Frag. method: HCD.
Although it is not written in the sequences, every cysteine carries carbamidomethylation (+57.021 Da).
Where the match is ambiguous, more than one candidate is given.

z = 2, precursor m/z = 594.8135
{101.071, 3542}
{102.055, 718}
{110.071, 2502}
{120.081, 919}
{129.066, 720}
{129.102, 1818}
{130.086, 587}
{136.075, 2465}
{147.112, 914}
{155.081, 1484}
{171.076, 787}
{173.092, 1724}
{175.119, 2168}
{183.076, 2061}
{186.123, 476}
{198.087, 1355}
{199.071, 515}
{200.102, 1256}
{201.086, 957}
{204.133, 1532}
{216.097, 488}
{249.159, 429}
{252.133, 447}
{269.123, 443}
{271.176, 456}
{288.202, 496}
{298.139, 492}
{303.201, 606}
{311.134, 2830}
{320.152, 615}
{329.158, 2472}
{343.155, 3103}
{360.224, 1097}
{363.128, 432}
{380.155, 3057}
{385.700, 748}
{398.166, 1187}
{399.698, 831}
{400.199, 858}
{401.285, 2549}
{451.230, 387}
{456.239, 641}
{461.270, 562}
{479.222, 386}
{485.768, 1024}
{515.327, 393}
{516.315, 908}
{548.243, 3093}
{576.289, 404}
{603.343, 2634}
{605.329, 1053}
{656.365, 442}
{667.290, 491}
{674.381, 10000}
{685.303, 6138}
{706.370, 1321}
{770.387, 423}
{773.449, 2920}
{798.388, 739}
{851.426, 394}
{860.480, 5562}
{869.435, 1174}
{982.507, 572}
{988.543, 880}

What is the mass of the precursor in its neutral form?
1187.612 Da, calculated as (m/z − 1.00728) × 2.

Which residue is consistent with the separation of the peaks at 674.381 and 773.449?
gap=99.068; residue=valine (V); residue mass=99.068

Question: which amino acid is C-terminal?
Arginine [R].

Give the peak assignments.
175.119 y1, 288.202 y2, 401.285 y3, 516.315 y4, 603.343 y5, 674.381 y6, 773.449 y7, 860.480 y8, 988.543 y9, 201.086 b2, 271.176 y2-NH3, 656.365 y6-H2O, 485.768 y9-H2O++, 183.076 b2-H2O, 311.134 b3-H2O, 398.166 b4-H2O, 102.055 a1, 173.092 a2, 198.087 internal QS-H2O, 200.102 internal AQ, 216.097 internal QS, 101.071 Q immonium

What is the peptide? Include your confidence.
1. EAQSVASDILR - high